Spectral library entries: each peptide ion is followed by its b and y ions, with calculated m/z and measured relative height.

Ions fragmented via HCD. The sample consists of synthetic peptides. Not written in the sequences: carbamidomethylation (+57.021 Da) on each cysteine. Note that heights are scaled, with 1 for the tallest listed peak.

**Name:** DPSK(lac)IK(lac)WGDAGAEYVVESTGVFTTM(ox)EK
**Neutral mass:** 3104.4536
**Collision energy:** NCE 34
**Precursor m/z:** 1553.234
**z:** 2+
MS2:
147.113 0.07 = y1
213.087 0.11 = b2
300.119 0.11 = b3
423.191 0.22 = y3
500.235 1.00 = b4
524.238 0.29 = y4
613.319 0.98 = b5
625.286 0.35 = y5
772.355 0.44 = y6
813.435 0.89 = b6
928.444 0.19 = y8
999.515 0.40 = b7
1029.492 0.15 = y9
1056.536 0.10 = b8
1116.524 0.35 = y10
1171.563 0.07 = b9
1242.600 0.11 = b10
1245.567 0.23 = y11
1344.635 0.20 = y12
1370.659 0.06 = b12
1443.704 0.08 = y13
1606.767 0.08 = y14
END

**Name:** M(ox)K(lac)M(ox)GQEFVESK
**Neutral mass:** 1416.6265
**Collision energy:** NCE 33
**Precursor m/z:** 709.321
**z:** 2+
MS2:
147.113 0.84 = y1
234.145 1.00 = y2
348.159 0.40 = b2
363.187 0.50 = y3
462.256 0.25 = y4
609.324 0.20 = y5
738.367 0.10 = y6
923.447 0.40 = y8
1070.482 0.14 = y9
END

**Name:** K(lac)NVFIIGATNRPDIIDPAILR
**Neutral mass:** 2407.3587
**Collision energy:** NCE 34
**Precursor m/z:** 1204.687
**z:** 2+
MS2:
175.119 0.12 = y1
315.166 0.04 = b2
414.235 0.02 = b3
569.377 1.00 = y5
674.387 0.02 = b5
910.572 0.05 = y8
1498.801 0.08 = b13
1839.996 0.37 = b16
END

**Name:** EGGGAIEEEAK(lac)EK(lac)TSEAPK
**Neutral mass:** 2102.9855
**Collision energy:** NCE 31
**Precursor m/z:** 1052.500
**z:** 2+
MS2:
147.113 0.09 = y1
187.071 0.02 = b2
244.166 1.00 = y2
301.114 0.04 = b4
315.203 0.30 = y3
372.151 0.37 = b5
444.245 0.14 = y4
485.235 0.09 = b6
614.278 0.14 = b7
632.325 0.39 = y6
681.343 0.12 = y11^2+
743.321 0.17 = b8
787.365 0.07 = b14^2+
810.386 0.07 = y13^2+
832.441 0.41 = y7
872.363 0.09 = b9
895.402 0.03 = b16^2+
902.447 0.08 = y15^2+
961.484 0.29 = y8
979.447 0.05 = b18^2+
1143.516 0.04 = b11
1161.600 0.38 = y9
1232.637 0.55 = y10
1272.559 0.08 = b12
1361.679 0.20 = y11
1490.722 0.14 = y12
1619.765 0.36 = y13
END

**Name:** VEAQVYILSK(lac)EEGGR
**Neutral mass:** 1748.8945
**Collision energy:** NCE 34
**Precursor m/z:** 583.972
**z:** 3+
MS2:
175.119 0.19 = y1
229.118 0.21 = b2
232.140 0.03 = y2
289.162 0.26 = y3
300.155 0.06 = b3
374.185 0.05 = y6^2+
417.701 0.05 = y7^2+
418.204 0.36 = y4
428.214 0.18 = b4
474.243 0.03 = y8^2+
527.282 0.22 = b5
547.247 0.54 = y5
690.346 0.19 = b6
747.363 0.31 = y6
803.430 0.10 = b7
834.395 1.00 = y7
916.514 0.02 = b8
947.479 0.45 = y8
1060.563 0.15 = y9
1223.627 0.07 = y10
1322.695 0.03 = y11
END

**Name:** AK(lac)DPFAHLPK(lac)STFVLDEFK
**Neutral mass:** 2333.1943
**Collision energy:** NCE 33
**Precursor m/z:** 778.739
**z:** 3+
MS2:
147.113 0.19 = y1
272.160 0.44 = b2
294.181 0.21 = y2
387.187 0.34 = b3
420.206 0.04 = b7^2+
423.224 0.08 = y3
538.251 0.15 = y4
631.309 0.03 = b5
651.335 0.21 = y5
691.864 0.17 = y11^2+
702.346 0.09 = b6
748.406 0.02 = y12^2+
750.403 0.15 = y6
816.935 0.04 = y13^2+
839.405 0.09 = b7
842.441 0.03 = b14^2+
852.454 0.08 = y14^2+
897.472 0.13 = y7
952.489 0.11 = b8
974.514 0.32 = y16^2+
998.519 0.10 = y8
1032.028 0.10 = y17^2+
1085.551 0.18 = y9
1285.667 0.06 = y10
1382.720 1.00 = y11
1495.804 0.15 = y12
1632.863 0.06 = y13
END

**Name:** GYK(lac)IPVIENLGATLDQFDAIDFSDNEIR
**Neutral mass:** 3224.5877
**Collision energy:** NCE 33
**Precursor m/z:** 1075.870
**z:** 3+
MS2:
175.119 0.14 = y1
221.092 0.04 = b2
288.203 0.11 = y2
417.246 0.02 = y3
421.208 1.00 = b3
531.289 0.16 = y4
534.292 0.10 = b4
646.315 0.11 = y5
730.413 0.06 = b6
733.348 0.22 = y6
843.497 0.04 = b7
880.416 0.35 = y7
995.443 0.48 = y8
1108.527 0.20 = y9
1179.564 0.15 = y10
1294.591 0.20 = y11
1346.659 0.03 = y24^2+
1441.659 0.12 = y12
1569.718 0.03 = y13
1684.745 0.04 = y14
1797.829 0.03 = y15
1898.877 0.03 = y16
END

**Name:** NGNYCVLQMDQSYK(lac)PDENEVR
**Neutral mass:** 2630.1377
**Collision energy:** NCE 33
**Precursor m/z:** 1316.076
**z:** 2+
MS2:
172.072 0.07 = b2
175.119 0.15 = y1
274.187 0.10 = y2
286.115 0.13 = b3
403.230 0.04 = y3
449.178 0.12 = b4
517.273 0.11 = y4
646.315 0.26 = y5
761.342 0.04 = y6
858.395 1.00 = y7
1058.511 0.24 = y8
1221.575 0.11 = y9
1308.607 0.19 = y10
1436.665 0.13 = y11
1551.692 0.15 = y12
1682.733 0.16 = y13
1810.791 0.09 = y14
1923.875 0.08 = y15
END

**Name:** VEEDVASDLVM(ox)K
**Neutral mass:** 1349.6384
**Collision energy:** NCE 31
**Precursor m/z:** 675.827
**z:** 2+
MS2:
147.113 0.11 = y1
229.118 1.00 = b2
294.148 0.30 = y2
358.161 0.11 = b3
390.202 0.02 = y7^2+
393.217 0.11 = y3
439.736 0.01 = y8^2+
473.188 0.26 = b4
506.301 0.11 = y4
561.771 0.01 = y10^2+
572.256 0.03 = b5
621.328 0.13 = y5
626.292 0.01 = y11^2+
643.293 0.03 = b6
708.360 0.30 = y6
730.325 0.04 = b7
779.397 0.62 = y7
845.352 0.01 = b8
878.465 0.14 = y8
958.436 0.01 = b9
993.492 0.14 = y9
1057.505 0.01 = b10
1122.535 0.33 = y10
1251.577 0.06 = y11
END

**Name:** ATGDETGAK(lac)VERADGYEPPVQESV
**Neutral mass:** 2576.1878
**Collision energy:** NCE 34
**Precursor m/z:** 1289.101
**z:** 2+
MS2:
205.118 0.06 = y2
345.140 0.05 = b4
462.219 0.07 = y4
658.341 0.10 = y6
755.393 1.00 = y7
1287.618 0.06 = b12
1446.686 0.06 = y13
1473.682 0.18 = b14
1693.766 0.07 = b16
1822.809 0.31 = b17
END

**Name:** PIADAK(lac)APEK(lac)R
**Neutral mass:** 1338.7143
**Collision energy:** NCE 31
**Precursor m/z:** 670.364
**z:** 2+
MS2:
175.119 0.46 = y1
211.144 0.64 = b2
282.181 0.33 = b3
370.203 0.25 = b7^2+
375.235 0.34 = y2
397.208 0.26 = b4
468.245 0.11 = b5
601.330 0.85 = y4
668.361 0.35 = b6
672.367 0.57 = y5
739.398 0.06 = b7
872.484 0.57 = y6
943.521 0.36 = y7
1058.548 0.52 = y8
1129.585 1.00 = y9
1242.669 0.08 = y10
END

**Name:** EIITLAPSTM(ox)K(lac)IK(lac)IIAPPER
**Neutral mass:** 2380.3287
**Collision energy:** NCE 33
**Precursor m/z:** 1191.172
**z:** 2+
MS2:
175.119 0.10 = y1
243.134 0.01 = b2
304.162 0.01 = y2
401.214 0.04 = y3
498.267 1.00 = y4
569.304 0.40 = y5
654.898 0.01 = y10^2+
682.388 0.20 = y6
795.472 0.13 = y7
870.982 0.03 = y14^2+
906.500 0.01 = y15^2+
995.588 0.20 = y8
1108.672 0.10 = y9
1308.789 0.06 = y10
1455.824 0.02 = y11
1556.872 0.01 = y12
1643.904 0.01 = y13
1740.956 0.20 = y14
1811.994 0.04 = y15
1925.078 0.01 = y16
END

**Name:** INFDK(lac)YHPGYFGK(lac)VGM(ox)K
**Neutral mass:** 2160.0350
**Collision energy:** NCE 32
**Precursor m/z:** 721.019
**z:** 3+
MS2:
147.113 0.22 = y1
228.134 1.00 = b2
294.148 0.08 = y2
351.170 0.35 = y3
375.203 0.08 = b3
427.208 0.02 = b6^2+
450.238 0.14 = y4
490.230 0.06 = b4
586.294 0.14 = y10^2+
650.354 0.04 = y5
654.824 0.08 = y11^2+
690.346 0.01 = b5
707.376 0.27 = y6
727.841 0.02 = b11^2+
736.356 0.18 = y12^2+
756.351 0.06 = b12^2+
836.414 0.20 = y13^2+
853.409 0.08 = b6
854.444 0.17 = y7
893.927 0.21 = y14^2+
967.461 0.32 = y15^2+
990.468 0.01 = b7
1024.483 0.33 = y16^2+
1074.529 0.10 = y9
1171.582 0.64 = y10
1307.605 0.01 = b10
1308.641 0.07 = y11
END

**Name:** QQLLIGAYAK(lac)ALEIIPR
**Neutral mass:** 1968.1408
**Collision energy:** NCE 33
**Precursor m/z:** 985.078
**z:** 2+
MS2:
175.119 0.05 = y1
257.124 0.22 = b2
272.172 0.17 = y2
370.208 0.27 = b3
385.256 0.08 = y3
483.293 0.11 = b4
498.340 0.09 = y4
596.377 0.02 = b5
627.382 0.07 = y5
653.398 0.01 = b6
724.435 0.01 = b7
740.466 0.06 = y6
811.504 0.12 = y7
887.499 0.01 = b8
958.536 0.01 = b9
1011.620 0.12 = y8
1082.657 0.19 = y9
1245.720 0.26 = y10
1316.757 0.17 = y11
1373.779 1.00 = y12
1486.863 0.41 = y13
1599.947 0.18 = y14
1713.031 0.12 = y15
END